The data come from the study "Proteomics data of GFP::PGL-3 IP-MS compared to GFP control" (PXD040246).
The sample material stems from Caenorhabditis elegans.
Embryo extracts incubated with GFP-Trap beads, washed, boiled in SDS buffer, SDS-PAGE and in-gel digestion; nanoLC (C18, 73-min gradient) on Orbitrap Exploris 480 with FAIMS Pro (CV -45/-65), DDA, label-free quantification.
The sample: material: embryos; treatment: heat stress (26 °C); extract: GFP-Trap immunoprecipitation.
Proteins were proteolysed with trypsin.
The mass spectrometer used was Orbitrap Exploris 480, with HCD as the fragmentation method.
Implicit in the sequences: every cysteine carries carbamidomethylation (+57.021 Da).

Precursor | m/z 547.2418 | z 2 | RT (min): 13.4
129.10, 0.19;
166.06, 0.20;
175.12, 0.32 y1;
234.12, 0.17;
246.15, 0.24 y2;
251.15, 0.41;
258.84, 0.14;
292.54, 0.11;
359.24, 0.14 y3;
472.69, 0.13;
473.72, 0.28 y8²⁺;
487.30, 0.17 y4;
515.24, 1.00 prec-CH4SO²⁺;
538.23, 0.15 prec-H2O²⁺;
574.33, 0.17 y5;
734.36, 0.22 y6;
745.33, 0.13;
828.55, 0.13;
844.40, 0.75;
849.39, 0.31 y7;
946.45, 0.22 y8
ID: M(+15.99)PDCSQLAR
Probability: 99%
PTMs: oxidation on M1 | Chemical formula: C42H72N14O16S2 | Monoisotopic mass: 1092.4692 Da | Precursor mass error: -0.2 ppm | Intensity explained: 57% | Bond coverage: 8 of 8 | Species: Caenorhabditis elegans | Observed mass: 1092.469 Da